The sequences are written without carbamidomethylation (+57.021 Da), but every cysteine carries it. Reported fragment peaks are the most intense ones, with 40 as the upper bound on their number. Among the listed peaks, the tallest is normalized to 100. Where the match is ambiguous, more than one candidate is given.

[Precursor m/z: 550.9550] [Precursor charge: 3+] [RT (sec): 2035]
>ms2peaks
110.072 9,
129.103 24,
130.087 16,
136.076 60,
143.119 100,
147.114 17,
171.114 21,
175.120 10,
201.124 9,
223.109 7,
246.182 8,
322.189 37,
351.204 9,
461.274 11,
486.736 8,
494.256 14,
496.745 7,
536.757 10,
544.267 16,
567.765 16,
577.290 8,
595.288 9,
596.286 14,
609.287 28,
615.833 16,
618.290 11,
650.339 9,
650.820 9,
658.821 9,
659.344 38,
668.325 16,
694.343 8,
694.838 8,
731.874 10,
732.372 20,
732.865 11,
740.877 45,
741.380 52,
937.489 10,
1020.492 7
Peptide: AVYSHRPNQHNTVK
Estimated probability: 0.99
Not ruled out: none close
Mods: none
Formula: C71H111N25O21
Bond coverage: 7 of 13
Taxon: Homo sapiens
Identified fragments: y1 (147.11), y2 (246.18), y4 (461.27), y8 (937.49), y10++ (615.83), y11++ (659.34), y12++ (740.88), y12+++ (494.26), b2 (171.11), y1-H2O (129.10), y1-NH3 (130.09), y11-H2O++ (650.34), y12-H2O++ (731.87), b12-H2O++ (694.34), a2 (143.12), int TV (201.12), int YSHR (544.27), H immonium (110.07), Y immonium (136.08), y12++ iso1 (741.38)

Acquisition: Organism(s): Homo sapiens. Frag. method: HCD.